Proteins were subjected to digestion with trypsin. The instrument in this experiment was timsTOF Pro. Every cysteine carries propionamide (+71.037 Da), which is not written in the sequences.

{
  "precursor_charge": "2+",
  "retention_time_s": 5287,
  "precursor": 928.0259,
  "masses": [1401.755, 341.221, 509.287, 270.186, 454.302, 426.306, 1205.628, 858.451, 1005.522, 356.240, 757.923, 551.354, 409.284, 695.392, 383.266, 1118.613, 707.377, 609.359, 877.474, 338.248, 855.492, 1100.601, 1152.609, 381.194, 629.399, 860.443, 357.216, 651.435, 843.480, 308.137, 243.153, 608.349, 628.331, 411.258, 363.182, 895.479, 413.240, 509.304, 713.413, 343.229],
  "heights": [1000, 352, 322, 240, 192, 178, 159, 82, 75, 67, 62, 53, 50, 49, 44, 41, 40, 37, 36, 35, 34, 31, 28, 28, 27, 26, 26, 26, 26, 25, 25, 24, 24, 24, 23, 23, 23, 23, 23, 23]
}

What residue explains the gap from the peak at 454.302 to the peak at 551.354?
Here the gap is 97.052, a match for proline (P) with its residue mass of 97.053.

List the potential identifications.
GLVAIPVSIFYSVPHQK, 99%

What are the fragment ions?
y4 509.287, y5 608.349, y6 695.392, y7 858.451, y8 1005.522, y9 1118.613, y10 1205.628, y12 1401.755, y13++ 757.923, b3 270.186, b4 341.221, b5 454.302, b6 551.354, y9-H2O 1100.601, a5 426.306, internal PHQ 363.182, internal PVSIFY 707.377

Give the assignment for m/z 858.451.
m/z 858.451 is labelled y7, which refers to the last 7 residues (YSVPHQK), charge 1+.

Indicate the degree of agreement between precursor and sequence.
The calculated m/z is 928.0275, so the error is -1.7 ppm.

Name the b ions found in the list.
b3, b4, b5 and b6.